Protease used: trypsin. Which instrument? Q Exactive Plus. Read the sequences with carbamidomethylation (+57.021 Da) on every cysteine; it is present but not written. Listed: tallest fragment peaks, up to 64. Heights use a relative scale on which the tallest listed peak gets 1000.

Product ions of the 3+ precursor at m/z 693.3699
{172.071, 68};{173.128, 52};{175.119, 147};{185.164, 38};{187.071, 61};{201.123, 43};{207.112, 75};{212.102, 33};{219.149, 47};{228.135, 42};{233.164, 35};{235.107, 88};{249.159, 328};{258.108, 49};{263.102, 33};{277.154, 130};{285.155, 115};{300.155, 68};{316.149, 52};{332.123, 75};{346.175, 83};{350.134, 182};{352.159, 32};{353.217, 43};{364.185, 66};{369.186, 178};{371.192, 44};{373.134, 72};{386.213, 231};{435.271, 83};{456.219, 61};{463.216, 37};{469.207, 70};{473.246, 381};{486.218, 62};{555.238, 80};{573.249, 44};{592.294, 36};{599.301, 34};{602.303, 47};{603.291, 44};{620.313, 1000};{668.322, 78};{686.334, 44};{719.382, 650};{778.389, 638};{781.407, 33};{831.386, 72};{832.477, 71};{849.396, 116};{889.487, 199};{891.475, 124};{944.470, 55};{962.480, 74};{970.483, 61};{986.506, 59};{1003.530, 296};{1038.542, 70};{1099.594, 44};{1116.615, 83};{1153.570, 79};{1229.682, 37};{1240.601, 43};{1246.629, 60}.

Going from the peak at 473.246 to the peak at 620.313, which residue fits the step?
With a residue mass of 147.068, phenylalanine (F) matches the gap of 147.067.

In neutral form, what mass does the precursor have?
Mass (neutral) 2077.088 Da, computed as (m/z − 1.00728) × 3.

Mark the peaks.
172.071 -> internal-NG, 173.128 -> internal-SL-CO, 175.119 -> y1, 187.071 -> internal-DA, 201.123 -> internal-SL, 212.102 -> internal-PN, 228.135 -> internal-IN, 249.159 -> a2, 258.108 -> internal-AGE, 277.154 -> b2, 285.155 -> internal-ING, 300.155 -> internal-LDA, 316.149 -> internal-SLD, 346.175 -> b3-H2O, 364.185 -> b3, 369.186 -> y3-NH3, 371.192 -> internal-AGEI, 373.134 -> internal-DAGE, 386.213 -> y3, 456.219 -> y4-NH3, 473.246 -> y4, 592.294 -> b5, 602.303 -> y5-H2O, 603.291 -> y5-NH3, 620.313 -> y5, 719.382 -> y6, 831.386 -> b8-H2O, 849.396 -> b8, 889.487 -> y8, 944.470 -> b9-H2O, 962.480 -> b9, 986.506 -> y9-NH3, 1003.530 -> y9, 1099.594 -> y10-NH3, 1116.615 -> y10, 1246.629 -> b12

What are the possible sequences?
LYSLDAGEIINGLVFSPNR (99%)
Probable co-eluting peptide: FSDFLPMDFLR, charge 2, m/z 694.34; its peaks: 235.107 -> b2, 350.134 -> b3, 435.271 -> y3, 778.389 -> y6, 891.475 -> y7, 1038.542 -> y8, 1153.570 -> y9, 1240.601 -> y10